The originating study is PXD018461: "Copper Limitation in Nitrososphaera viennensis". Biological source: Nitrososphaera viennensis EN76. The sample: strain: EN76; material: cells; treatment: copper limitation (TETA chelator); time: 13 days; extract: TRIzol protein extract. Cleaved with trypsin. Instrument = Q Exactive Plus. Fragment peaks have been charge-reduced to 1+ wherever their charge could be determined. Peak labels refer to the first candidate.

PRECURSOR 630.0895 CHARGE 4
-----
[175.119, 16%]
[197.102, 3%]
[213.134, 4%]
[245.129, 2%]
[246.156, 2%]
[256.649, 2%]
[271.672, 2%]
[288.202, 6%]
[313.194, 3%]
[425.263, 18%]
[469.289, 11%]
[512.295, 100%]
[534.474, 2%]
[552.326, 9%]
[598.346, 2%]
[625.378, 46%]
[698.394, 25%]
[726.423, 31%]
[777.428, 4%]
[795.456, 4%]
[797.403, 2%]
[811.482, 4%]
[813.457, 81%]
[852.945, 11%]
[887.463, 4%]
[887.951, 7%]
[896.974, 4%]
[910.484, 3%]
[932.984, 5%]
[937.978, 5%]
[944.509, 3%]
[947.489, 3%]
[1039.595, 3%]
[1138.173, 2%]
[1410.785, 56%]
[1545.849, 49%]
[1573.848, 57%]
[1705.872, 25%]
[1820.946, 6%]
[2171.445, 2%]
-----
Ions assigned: y1 at 175.119, y2 at 288.202, y3 at 425.263, y3^2 at 213.134, y4 at 512.295, y4^2 at 256.649, y5 at 625.378, y6 at 726.423, y7 at 813.457, y8 at 944.509, y13^2 at 797.403, y15^2 at 910.484, b3 at 313.194, b5 at 469.289, b7 at 698.394, b8 at 811.482, b10 at 1039.595, b11^2 at 598.346, b13 at 1410.785, b14 at 1573.848, b15^2 at 852.945, y7-H2O at 795.456, b2-NH3 at 197.102, b6-H2O at 552.326, b16-H2O^2 at 887.463, b16-NH3^2 at 887.951, b17-H2O^2 at 937.978, a14 at 1545.849
Best candidate: GRVGVTQLLDRTNYMSTISHLR, probability 0.99
Modifications: none | Formula: C107H181N35O33S | Calculated monoisotopic mass: 2516.3282 Da | Mass error: +0.3 ppm | Explained intensity: 91% | Cleavages seen: 16 of 21 | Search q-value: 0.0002 | Organism: Nitrososphaera viennensis | Observed mass: 2516.329 Da | Order not fixed by the main ion series: G1-V3, G4-V5, T6-Q7, T12-N13